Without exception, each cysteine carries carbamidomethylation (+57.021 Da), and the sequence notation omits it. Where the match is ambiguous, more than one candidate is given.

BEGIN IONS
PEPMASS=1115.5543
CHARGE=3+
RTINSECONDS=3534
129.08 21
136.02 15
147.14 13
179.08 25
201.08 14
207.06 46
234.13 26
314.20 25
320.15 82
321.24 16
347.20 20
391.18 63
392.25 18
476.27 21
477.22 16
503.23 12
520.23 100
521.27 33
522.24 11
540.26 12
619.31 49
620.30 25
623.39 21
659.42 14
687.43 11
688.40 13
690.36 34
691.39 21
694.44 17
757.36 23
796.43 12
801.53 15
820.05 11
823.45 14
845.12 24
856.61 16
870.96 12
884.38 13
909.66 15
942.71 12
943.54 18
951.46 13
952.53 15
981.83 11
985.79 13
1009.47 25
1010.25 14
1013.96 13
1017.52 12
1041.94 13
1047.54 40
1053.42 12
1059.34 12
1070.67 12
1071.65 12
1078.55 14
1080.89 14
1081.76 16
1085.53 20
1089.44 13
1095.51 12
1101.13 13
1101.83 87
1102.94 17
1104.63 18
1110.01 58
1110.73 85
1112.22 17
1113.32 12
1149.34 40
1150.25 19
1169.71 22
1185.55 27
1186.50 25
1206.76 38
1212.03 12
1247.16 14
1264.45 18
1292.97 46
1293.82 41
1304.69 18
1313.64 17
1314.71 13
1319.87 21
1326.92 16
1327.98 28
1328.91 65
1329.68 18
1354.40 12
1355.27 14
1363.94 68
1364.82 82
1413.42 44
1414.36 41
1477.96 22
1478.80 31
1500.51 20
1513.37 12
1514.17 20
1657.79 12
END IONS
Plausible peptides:
1) [Carbamyl]-YLAEVAAGDDKKGIVDQSQQAYQEAFEISK, 90%
Modifications: carbamylation on the N-terminus
Molecular formula: C146H226N38O52
Error: +6.0 ppm
Matched intensity: 47%
Backbone bonds with an ion: 24 of 29
Measured neutral mass: 3343.641 Da
Residues the ladder does not order: G13-D16, Q17-S18, A21-Y22
Marked peaks: 520.23 [b4], 320.15 [b2], 1363.94 [y25^2], 391.18 [b3], 619.31 [b5], 1292.97 [y23^2], 207.06 [b1], 1413.42 [y26^2], 1149.34 [y20^2], 1206.76 [y21^2], 690.36 [b6], 521.27 [b4 iso1], 1185.55 [y10], 234.13 [y2], 1186.50 [y10 iso1], 620.30 [b5 iso1], 179.08 [a1], 1009.47 [y28^3], 845.12 [b16^2], 1477.96 [y27^2], 476.27 [y4], 129.08 [y1-18], 623.39 [y5], 1085.53 [y19^2], 347.20 [y3], 943.54 [b18-18^2], 1264.45 [y22^2], 1304.69 [b12], 392.25 [b3 iso1], 694.44 [y6], 1313.64 [y11], 136.02 [imm Y], 952.53 [b18^2], 823.45 [y7], 147.14 [y1], 951.46 [y8], 985.79 [y27^3], 1314.71 [y11 iso1], 1513.37 [y28^2]

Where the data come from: The sample was prepared from Mus musculus. Enzyme: trypsin. The measurements used Orbitrap Fusion ETD as the mass spectrometer and HCD for fragmentation. Fragment tolerance: 0.5 m/z.